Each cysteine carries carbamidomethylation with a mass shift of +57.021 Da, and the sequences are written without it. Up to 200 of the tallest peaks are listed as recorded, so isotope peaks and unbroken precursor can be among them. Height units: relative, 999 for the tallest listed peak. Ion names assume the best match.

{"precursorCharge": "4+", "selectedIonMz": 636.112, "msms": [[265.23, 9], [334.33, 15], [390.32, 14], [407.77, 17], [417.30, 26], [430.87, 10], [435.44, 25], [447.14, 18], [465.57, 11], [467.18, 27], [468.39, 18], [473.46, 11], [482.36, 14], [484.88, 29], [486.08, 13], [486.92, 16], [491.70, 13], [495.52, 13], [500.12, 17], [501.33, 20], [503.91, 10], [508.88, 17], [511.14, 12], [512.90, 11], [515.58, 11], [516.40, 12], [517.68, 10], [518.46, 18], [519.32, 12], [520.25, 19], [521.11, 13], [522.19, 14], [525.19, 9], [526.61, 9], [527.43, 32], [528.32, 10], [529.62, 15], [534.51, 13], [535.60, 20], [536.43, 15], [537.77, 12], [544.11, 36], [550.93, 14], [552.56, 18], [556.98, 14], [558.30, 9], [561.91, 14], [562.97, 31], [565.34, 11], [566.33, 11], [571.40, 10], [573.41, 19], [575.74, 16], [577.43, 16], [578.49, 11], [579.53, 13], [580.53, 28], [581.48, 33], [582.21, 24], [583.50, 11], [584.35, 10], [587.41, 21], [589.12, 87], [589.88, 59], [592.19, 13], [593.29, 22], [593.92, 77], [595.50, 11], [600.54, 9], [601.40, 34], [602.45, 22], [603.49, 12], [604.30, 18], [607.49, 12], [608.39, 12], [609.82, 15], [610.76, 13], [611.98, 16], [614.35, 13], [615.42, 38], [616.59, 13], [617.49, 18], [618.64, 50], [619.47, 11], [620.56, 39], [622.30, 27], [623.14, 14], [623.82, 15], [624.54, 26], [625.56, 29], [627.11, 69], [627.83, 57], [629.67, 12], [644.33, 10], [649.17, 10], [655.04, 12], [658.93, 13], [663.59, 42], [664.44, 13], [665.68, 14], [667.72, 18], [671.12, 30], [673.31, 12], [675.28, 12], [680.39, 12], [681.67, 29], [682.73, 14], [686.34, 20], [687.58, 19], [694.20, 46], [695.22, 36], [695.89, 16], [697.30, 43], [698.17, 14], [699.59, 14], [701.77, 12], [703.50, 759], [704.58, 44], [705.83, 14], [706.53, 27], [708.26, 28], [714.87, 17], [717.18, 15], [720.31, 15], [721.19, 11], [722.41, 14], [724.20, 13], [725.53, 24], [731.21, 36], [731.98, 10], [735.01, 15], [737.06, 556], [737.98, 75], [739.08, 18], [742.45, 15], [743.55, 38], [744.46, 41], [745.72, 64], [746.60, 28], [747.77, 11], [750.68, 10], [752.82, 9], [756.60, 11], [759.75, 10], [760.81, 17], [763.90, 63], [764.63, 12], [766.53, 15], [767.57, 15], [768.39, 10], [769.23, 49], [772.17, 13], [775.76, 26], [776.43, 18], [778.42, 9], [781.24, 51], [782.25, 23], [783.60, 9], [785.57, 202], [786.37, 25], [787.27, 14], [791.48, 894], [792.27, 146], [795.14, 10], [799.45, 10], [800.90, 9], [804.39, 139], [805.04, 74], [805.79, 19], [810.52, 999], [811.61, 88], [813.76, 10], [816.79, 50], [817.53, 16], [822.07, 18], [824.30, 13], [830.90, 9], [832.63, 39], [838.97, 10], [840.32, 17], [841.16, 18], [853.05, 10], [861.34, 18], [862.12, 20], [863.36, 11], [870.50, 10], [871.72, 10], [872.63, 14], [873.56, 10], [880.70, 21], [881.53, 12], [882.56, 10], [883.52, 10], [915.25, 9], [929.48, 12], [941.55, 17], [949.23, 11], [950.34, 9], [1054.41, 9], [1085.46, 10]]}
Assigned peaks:
- 589.12: y10(2+)
- 880.70: y16(2+)
- 703.50: y19(3+)
- 737.06: y20(3+)
- 791.48: y21(3+)
- 810.52: y22(3+)
- 804.39: y22-18(3+)
- 785.57: y21-17(3+) or y21-18(3+)
Proposed peptide: LGYTPLHQAAQQGHVQVINLLLK, 95%
Modified residues: none | Monoisotopic mass: 2540.4227 Da | Explained intensity: 48% | Measured neutral mass: 2540.419 Da | Stretches of unproven order: P5-H7, Q8-G13, H14-K23

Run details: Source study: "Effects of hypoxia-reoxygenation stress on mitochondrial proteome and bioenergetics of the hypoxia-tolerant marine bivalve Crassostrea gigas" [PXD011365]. The analysed material came from Magallana gigas. Sample details: material: gill mitochondria; extract: phosphoprotein-enriched mitochondrial proteins. Cleaved with trypsin. Fragment masses are of low resolution, good to about 0.5 m/z.